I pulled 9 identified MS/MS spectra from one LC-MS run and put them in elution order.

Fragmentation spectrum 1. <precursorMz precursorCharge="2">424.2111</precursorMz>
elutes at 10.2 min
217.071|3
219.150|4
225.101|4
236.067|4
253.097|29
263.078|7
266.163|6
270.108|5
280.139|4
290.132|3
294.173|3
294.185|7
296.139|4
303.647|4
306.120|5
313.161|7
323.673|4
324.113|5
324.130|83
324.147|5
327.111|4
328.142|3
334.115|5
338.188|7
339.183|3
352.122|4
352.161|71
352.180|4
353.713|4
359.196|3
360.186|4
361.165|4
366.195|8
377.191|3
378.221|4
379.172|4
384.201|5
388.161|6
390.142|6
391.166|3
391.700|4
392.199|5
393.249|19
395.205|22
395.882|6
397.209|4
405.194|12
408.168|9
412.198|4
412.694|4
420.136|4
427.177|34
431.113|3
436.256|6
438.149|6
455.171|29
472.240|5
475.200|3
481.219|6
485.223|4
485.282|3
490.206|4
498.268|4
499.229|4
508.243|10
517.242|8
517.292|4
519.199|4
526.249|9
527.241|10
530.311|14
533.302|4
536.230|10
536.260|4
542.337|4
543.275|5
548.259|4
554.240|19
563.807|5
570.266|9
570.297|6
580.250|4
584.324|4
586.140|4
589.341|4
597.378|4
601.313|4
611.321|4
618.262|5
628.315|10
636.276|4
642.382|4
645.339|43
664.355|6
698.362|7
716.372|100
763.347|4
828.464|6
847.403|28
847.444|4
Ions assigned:
y2+: 294.185
y3+: 393.249
y4+: 530.311
y5+: 645.339
y6+: 716.372
b4+: 455.171
b5+: 554.240
y5-NH3+: 628.315
y6-H2O+: 698.362
b5-H2O+: 536.230
a4+: 427.177
int. ADH: 324.130
int. DHV: 352.161
int. HVF: 384.201
int. DHVF: 499.229
Suggested sequence: MADHVFK
Estimated probability: 0.98
Modified residues: none
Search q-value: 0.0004

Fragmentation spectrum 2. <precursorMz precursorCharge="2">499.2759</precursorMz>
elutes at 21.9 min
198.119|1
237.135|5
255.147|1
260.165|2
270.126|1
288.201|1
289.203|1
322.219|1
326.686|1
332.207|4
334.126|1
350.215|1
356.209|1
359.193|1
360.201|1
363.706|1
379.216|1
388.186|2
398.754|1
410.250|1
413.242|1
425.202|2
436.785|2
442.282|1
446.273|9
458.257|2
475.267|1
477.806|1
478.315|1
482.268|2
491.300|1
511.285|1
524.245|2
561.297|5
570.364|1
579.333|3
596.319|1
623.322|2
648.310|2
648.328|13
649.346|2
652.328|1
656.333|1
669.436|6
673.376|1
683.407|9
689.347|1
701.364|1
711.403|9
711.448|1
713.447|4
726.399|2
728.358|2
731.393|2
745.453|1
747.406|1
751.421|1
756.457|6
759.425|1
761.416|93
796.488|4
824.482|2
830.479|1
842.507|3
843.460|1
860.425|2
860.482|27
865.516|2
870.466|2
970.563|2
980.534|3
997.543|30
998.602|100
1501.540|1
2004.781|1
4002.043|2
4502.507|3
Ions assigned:
y4+: 446.273
y5+: 561.297
y6+: 648.328
y7+: 761.416
y8+: 860.482
b2+: 237.135
b3+: 350.215
b6+: 623.322
y8-NH3+: 843.460
b3-H2O+: 332.207
a3+: 322.219
parent+: 997.543
Suggested sequence: HVLSDALSR
Estimated probability: 0.99
Modified residues: none
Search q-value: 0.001

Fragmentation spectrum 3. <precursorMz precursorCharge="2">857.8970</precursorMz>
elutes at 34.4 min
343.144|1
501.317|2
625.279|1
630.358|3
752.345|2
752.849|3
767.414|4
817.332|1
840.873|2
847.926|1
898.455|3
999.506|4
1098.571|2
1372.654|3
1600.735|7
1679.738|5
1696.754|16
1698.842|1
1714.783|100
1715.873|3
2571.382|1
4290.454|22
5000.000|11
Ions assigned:
y5+: 501.317
y6+: 630.358
y7+: 767.414
y8+: 898.455
y9+: 999.506
y10+: 1098.571
y12+: 1372.654
y13++: 752.345
y14+: 1600.735
b3+: 343.144
b7+: 817.332
parent+: 1714.783
y13++ iso1: 752.849
Suggested sequence: NPMNC[+57.0215]VTMHEAGVVR
Estimated probability: 0.99
Modified residues: carbamidomethylation on C5
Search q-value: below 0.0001

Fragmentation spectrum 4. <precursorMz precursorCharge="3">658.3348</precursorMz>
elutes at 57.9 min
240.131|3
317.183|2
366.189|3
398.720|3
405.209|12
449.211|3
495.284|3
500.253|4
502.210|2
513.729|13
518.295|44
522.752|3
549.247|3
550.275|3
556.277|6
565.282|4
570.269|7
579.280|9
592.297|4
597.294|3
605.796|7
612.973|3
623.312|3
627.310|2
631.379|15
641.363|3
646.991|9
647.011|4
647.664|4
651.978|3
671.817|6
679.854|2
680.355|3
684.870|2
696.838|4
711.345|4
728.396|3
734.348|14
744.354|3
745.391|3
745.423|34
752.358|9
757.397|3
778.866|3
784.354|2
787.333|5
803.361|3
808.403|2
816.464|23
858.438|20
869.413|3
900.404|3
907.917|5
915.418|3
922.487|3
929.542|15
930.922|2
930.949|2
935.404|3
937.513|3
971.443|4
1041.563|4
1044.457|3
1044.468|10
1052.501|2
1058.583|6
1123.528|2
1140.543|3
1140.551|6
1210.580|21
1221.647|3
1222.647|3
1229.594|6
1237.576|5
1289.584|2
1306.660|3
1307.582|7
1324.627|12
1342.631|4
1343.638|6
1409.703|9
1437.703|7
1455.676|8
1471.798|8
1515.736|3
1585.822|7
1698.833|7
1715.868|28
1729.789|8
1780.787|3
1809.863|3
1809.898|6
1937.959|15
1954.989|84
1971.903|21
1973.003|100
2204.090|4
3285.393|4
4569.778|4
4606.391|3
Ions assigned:
y3+: 405.209
y4+: 518.295
y5+: 631.379
y6+: 745.423
y7+: 816.464
y8+: 929.542
y9+: 1058.583
y10+: 1221.647
y11++: 679.854
y12+: 1471.798
y14+: 1715.868
y14++: 858.438
y15++: 922.487
b4+: 502.210
b6+: 752.358
b7+: 915.418
b8+: 1044.468
b9++: 579.280
b11+: 1342.631
b11++: 671.817
y6-NH3+: 728.396
y9-NH3+: 1041.563
y14-NH3+: 1698.833
b2-H2O+: 240.131
b5-H2O+: 597.294
b6-H2O+: 734.348
b7-H2O++: 449.211
b8-H2O++: 513.729
b9-H2O++: 570.269
b10-H2O+: 1210.580
b10-H2O++: 605.796
b11-H2O+: 1324.627
b12-H2O+: 1437.703
parent+: 1973.003
y11++ iso1: 680.355
y10+ iso1: 1222.647
b11+ iso1: 1343.638
Suggested sequence: EKEDLHYELANIITER
Estimated probability: 0.99
Modified residues: none
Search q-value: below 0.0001

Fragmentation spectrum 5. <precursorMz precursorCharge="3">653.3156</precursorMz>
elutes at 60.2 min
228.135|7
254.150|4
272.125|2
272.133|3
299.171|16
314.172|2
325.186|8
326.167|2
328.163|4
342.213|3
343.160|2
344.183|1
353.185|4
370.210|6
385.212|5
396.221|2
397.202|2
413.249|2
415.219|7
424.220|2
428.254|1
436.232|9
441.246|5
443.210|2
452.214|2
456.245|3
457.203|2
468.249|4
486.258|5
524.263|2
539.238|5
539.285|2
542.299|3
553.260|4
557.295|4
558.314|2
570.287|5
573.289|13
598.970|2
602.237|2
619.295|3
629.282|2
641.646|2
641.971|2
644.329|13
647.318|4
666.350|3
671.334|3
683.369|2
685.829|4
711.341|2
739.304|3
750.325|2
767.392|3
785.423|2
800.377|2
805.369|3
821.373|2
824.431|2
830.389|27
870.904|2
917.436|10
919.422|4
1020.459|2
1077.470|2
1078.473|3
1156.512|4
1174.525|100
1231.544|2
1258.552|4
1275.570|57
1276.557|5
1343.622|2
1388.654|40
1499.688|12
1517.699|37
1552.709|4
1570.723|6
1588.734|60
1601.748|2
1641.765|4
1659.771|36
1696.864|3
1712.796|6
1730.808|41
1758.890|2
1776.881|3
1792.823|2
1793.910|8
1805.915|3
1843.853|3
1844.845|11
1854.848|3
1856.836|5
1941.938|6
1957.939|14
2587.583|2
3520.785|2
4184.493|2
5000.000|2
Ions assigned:
y3+: 436.232
y4+: 573.289
y5+: 644.329
y7+: 917.436
y8+: 1077.470
y8++: 539.238
y9+: 1174.525
y10+: 1275.570
y11+: 1388.654
y12+: 1517.699
y13+: 1588.734
y14+: 1659.771
y15+: 1730.808
y16+: 1844.845
b2+: 228.135
b3+: 299.171
b4+: 370.210
b5+: 441.246
b6+: 570.287
b7+: 683.369
y2-NH3+: 272.133
y9-H2O+: 1156.512
y10-NH3+: 1258.552
y10-H2O++: 629.282
y11-H2O++: 685.829
y12-H2O+: 1499.688
y13-H2O+: 1570.723
y14-H2O+: 1641.765
y15-H2O+: 1712.796
b4-NH3+: 353.185
b5-NH3+: 424.220
b6-NH3+: 553.260
b7-NH3+: 666.350
b8-NH3+: 767.392
a4+: 342.213
a5+: 413.249
parent-H2O+++: 647.318
parent+: 1957.939
int. AAE: 272.125
int. AEL: 314.172
int. NAAA: 328.163
int. AAAE: 343.160
int. ELT: 344.183
int. AAEL: 385.212
int. AELT: 415.219
int. PC[+57.0215]SWA: 602.237
int. PC[+57.0215]SWAH: 739.304
Suggested sequence: LNAAAELTPC[+57.0215]SWAHFNR
Estimated probability: 0.99
Modified residues: carbamidomethylation on C10
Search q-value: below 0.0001

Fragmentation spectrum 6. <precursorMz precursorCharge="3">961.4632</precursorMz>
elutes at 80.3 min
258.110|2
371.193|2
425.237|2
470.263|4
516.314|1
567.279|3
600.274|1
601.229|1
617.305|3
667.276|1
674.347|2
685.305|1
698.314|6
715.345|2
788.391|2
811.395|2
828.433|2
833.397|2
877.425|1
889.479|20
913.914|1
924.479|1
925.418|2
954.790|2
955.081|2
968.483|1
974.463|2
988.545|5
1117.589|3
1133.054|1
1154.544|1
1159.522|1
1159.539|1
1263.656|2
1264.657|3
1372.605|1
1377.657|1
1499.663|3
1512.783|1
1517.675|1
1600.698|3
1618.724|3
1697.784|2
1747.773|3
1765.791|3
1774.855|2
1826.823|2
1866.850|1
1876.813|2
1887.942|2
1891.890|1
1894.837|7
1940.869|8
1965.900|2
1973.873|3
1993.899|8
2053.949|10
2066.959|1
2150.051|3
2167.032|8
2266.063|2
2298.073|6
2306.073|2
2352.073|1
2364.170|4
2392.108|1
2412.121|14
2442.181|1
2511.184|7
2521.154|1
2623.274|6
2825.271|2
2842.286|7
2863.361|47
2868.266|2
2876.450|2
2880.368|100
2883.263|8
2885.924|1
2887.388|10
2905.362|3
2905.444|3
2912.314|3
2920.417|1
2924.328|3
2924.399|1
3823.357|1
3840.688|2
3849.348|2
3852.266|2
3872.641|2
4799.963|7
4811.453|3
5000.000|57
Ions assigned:
y4+: 516.314
y7+: 889.479
y8+: 988.545
y9+: 1117.589
y10+: 1264.657
y12+: 1512.783
y18+: 2266.063
y22++: 1377.657
b5+: 617.305
b7+: 877.425
b12+: 1517.675
b13+: 1618.724
b14+: 1765.791
b15+: 1894.837
b16+: 1993.899
y11-H2O++: 674.347
b12-H2O+: 1499.663
b13-H2O+: 1600.698
b14-H2O+: 1747.773
b15-H2O+: 1876.813
a15+: 1866.850
a16+: 1965.900
Suggested sequence: KC[+57.0215]TLNPYYNESFTFEVPFEQIQK
Estimated probability: 0.99
Modified residues: carbamidomethylation on C2
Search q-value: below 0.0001

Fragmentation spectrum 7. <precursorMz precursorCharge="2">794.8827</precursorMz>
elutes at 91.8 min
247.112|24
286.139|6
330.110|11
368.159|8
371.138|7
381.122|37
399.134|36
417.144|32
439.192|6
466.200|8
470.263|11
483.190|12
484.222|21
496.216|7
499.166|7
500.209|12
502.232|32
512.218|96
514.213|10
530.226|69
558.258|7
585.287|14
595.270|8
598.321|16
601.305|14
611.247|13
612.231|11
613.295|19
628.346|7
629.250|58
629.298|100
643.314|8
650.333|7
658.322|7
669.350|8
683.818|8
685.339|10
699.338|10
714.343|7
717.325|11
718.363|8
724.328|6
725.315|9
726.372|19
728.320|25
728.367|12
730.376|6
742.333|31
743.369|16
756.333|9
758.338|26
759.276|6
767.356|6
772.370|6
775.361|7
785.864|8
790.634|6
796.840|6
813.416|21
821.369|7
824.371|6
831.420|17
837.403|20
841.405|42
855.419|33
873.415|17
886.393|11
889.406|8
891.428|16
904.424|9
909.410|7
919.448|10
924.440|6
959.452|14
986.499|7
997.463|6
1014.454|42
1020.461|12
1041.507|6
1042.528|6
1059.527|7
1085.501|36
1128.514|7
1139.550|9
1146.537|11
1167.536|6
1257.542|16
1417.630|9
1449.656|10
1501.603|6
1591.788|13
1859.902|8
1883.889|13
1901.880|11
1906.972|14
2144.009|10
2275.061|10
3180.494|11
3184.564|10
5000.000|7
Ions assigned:
y8+: 831.420
y10+: 1059.527
b4+: 417.144
b5+: 530.226
b6+: 629.298
b7+: 758.338
b8+: 886.393
b9+: 1014.454
b10+: 1085.501
b12+: 1257.542
y8-H2O+: 813.416
y10-H2O+: 1041.507
b4-H2O+: 399.134
b5-H2O+: 512.218
a5+: 502.232
a6+: 601.305
parent-H2O++: 785.864
int. GDI: 286.139
int. LVEQ: 470.263
Suggested sequence: [-17.0265]-QM[+15.9949]SALVEQQAGDILS
Estimated probability: 0.99
Modified residues: cyclisation to pyroglutamate on the N-terminus and oxidation on M2
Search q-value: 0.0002

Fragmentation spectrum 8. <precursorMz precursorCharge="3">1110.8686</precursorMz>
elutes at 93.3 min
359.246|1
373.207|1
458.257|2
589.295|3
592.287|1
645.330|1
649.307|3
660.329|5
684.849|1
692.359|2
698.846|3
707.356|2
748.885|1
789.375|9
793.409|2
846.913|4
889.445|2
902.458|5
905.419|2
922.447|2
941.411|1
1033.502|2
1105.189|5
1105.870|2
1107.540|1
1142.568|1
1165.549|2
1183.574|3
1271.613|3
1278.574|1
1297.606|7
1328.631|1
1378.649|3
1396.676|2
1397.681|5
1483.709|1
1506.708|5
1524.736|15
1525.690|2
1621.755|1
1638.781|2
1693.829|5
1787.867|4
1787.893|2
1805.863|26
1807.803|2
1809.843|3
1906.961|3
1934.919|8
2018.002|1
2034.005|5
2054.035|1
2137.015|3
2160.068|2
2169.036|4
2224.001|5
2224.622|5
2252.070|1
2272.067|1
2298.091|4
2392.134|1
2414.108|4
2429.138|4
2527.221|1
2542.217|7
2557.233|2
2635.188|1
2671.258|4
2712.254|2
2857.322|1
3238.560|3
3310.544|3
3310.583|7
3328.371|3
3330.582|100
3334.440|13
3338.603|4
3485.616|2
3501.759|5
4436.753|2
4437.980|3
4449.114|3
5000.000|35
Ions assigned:
y14++: 846.913
y15+: 1805.863
y16+: 1934.919
y18+: 2169.036
y21+: 2542.217
y21++: 1271.613
b11+: 1396.676
b11++: 698.846
b12+: 1525.690
b13+: 1638.781
b17+: 2137.015
b18++: 1142.568
b23++: 1378.649
y15-H2O+: 1787.893
b7-H2O+: 902.458
b13-NH3+: 1621.755
parent-NH3+++: 1105.189
Suggested sequence: QRIDLYMNQFSELC[+57.0215]PKIM[+15.9949]NSDVGWELK
Estimated probability: 0.90
Modified residues: carbamidomethylation on C14 and oxidation on M18
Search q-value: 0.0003

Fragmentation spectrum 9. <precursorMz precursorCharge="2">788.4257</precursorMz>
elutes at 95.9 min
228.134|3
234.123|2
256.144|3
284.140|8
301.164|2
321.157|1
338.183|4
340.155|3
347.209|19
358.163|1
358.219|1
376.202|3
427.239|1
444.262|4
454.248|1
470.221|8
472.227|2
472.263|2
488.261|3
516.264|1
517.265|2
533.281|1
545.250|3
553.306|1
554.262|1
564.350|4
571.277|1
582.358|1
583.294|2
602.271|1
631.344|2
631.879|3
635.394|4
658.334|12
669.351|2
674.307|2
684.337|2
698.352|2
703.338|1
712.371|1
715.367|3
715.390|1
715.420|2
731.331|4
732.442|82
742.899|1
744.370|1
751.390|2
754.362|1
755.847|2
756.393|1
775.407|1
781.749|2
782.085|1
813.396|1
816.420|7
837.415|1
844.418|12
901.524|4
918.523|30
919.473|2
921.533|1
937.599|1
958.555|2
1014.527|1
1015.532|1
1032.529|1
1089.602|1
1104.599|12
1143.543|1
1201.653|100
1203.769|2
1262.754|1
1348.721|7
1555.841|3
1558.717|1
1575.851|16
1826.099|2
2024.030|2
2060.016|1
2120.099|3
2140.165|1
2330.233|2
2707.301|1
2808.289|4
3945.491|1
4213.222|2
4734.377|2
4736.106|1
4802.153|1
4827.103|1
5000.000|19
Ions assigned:
y2+: 338.183
y4+: 564.350
y5+: 635.394
y6+: 732.442
y7+: 918.523
y8+: 1104.599
y9+: 1201.653
y10+: 1348.721
b3+: 228.134
b6+: 658.334
b7+: 844.418
y2-NH3+: 321.157
y6-NH3+: 715.420
b5-H2O+: 454.248
a7+: 816.420
parent+: 1575.851
int. PW-CO: 256.144
int. PW: 284.140
int. PWW: 470.221
int. PWWPAL: 751.390
Suggested sequence: LGGFPWWPALIYR
Estimated probability: 0.99
Modified residues: none
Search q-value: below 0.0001

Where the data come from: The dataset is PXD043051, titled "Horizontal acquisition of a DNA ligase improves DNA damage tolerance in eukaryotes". Source species: Adineta vaga. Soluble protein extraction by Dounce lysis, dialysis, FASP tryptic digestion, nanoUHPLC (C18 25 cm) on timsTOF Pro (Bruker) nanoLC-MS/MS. Sample details: material: whole animal soluble protein extract. Cleaved with trypsin. MS instrument: timsTOF Pro.